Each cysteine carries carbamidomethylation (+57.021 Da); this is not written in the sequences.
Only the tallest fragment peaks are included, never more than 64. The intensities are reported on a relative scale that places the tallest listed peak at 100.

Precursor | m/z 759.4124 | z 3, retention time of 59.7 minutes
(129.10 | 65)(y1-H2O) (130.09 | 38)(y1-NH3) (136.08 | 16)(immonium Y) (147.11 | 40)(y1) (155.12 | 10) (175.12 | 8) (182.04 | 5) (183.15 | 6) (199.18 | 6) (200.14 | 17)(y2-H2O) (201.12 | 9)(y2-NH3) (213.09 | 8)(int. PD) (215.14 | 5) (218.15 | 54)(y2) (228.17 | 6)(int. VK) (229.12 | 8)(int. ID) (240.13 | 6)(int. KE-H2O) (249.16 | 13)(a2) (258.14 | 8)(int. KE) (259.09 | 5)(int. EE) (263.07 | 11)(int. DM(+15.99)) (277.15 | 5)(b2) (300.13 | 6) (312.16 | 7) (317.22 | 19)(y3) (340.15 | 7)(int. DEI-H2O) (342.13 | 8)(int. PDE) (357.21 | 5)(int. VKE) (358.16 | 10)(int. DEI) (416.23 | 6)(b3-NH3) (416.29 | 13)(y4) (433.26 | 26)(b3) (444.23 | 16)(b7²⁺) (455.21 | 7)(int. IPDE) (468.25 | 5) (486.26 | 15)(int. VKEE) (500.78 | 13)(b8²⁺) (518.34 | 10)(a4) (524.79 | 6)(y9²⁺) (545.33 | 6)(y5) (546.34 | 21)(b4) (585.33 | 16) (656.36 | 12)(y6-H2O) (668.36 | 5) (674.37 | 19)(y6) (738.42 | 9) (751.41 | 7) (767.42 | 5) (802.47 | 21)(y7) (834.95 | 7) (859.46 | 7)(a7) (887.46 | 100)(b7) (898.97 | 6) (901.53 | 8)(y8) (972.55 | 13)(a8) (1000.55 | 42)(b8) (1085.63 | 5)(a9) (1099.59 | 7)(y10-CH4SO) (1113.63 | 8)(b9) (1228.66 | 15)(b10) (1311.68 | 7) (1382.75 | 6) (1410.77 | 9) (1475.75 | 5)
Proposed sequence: YLRIPDEIIDM(+15.99)VKEEVVAK
Confidence: high
Modified residues: oxidation on M11
Molecular formula: C102H170N24O32S
Monoisotopic mass: 2275.2134 Da
Mass error: +0.9 ppm
Explained intensity: 85%
Species: Homo sapiens
Order taken from the database: Y1-L2, P5-E7

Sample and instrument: The material is from Homo sapiens. Experimental condition: clinical group: histologically normal; time: fetal; material: testis; extract: basic reversed-phase peptide fractionation; method: basic reversed-phase fractionation, LTQ Orbitrap Elite; fraction: 13. enzyme=trypsin. Tandem mass spectra were obtained by HCD.